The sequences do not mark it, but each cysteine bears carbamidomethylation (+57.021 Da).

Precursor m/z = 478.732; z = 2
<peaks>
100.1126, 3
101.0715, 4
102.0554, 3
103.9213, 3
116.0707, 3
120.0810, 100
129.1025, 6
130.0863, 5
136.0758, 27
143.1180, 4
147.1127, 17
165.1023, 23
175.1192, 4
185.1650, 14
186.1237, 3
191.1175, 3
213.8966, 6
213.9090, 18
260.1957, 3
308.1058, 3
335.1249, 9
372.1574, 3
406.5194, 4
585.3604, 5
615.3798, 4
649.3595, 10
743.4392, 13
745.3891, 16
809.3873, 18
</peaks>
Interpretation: FCEM[Oxidation]LIK, probability 0.99
Mods: oxidation on M4
Formula: C42H69N9O12S2
Intensity explained: 56%
Backbone bonds with an ion: 4 of 6
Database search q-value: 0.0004
From protein: MIT domain-containing protein 1 (Mitd1, Q8VDV8)
Neutral mass: 955.449 Da
Order taken from the database: E3-L5
Peaks accounted for: Imm-F (120.0810), y6 (809.3873), y1 (147.1127), y6-CH4SO (745.3891), y5 (649.3595), y1-H2O (129.1025), y5-CH4SO (585.3604), y1-NH3 (130.0863), y2 (260.1957), b2 (308.1058), Imm-E (102.0554)

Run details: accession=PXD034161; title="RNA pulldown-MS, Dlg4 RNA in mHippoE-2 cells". The sample originates from Mus musculus. Sample conditions: strain: mHippoE-2; material: hippocampal cell line lysate; extract: RNA pulldown, streptavidin-agarose, biotin elution. The digest was prepared with trypsin. MS used: Q Exactive HF.